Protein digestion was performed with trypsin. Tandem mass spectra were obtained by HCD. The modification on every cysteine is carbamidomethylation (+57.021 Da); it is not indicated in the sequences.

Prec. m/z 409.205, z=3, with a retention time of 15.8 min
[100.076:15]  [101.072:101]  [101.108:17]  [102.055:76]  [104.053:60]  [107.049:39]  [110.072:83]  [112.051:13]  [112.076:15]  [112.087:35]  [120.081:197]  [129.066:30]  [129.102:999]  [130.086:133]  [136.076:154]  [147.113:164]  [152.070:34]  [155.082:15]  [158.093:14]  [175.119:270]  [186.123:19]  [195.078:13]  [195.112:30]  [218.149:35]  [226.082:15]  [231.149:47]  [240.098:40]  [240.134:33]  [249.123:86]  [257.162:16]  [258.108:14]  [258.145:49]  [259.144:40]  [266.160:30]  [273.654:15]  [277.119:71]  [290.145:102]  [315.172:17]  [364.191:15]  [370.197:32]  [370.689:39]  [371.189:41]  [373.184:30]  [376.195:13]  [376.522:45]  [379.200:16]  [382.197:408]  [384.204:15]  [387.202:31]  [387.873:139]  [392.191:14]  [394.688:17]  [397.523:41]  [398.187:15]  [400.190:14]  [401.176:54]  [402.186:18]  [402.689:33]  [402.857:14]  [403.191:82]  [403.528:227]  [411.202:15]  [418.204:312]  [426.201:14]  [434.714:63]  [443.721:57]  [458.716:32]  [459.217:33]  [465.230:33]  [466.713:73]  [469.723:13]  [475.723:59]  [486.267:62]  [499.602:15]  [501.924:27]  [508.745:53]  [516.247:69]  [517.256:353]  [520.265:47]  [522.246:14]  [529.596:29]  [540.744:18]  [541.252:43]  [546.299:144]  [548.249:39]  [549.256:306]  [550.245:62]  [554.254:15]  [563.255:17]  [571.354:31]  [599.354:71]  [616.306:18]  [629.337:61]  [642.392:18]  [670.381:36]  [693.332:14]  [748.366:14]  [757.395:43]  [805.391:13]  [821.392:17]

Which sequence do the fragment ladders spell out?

Precursor neutral mass is 1224.593 Da (m/z 409.205, charge state 3+).

y ladder from the C-terminus, baseline water + proton = 19.018:
y1 175.119: +156.101 = R
y2 290.145: +115.026 = D
y3 418.204: +128.059 = Q
y4 546.299: +128.095 = K
y5 693.332: +147.033 = M(+15.99)
y6 821.392: +128.060 = Q
Interval from the last y ion to the full peptide (MH+): 404.21 = a gap (residues unknown)

That gives <gap 404.21>QM(+15.99)KQDR; these steps do not settle the rest.

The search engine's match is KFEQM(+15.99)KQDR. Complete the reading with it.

404.21 = KFE (calculated 404.206)
Its calculated mass is 1224.592 Da, and the precursor gives 1224.593.

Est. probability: 99%
Labelled peaks: 175.12 -> y1, 290.15 -> y2, 418.20 -> y3, 546.30 -> y4, 273.65 -> y4^2+, 693.33 -> y5, 821.39 -> y6, 411.20 -> y6^2+, 475.72 -> y7^2+, 549.26 -> y8^2+, 158.09 -> y1-17, 400.19 -> y3-18, 401.18 -> y3-17, 629.34 -> y5-64, 757.40 -> y6-64, 379.20 -> y6-64^2+, 402.69 -> y6-17^2+, 443.72 -> y7-64^2+, 466.71 -> y7-18^2+, 517.26 -> y8-64^2+, 540.74 -> y8-17^2+, 259.14 -> b2-17, 387.20 -> b3-18, 516.25 -> b4-17, 616.31 -> b5-64, 101.11 -> a1, 387.87 -> p-64^3+, 403.53 -> p-17^3+, 101.07 -> Imm-Q, 102.06 -> Imm-E, 104.05 -> Imm-M, 112.09 -> Imm-R-17, 120.08 -> Imm-F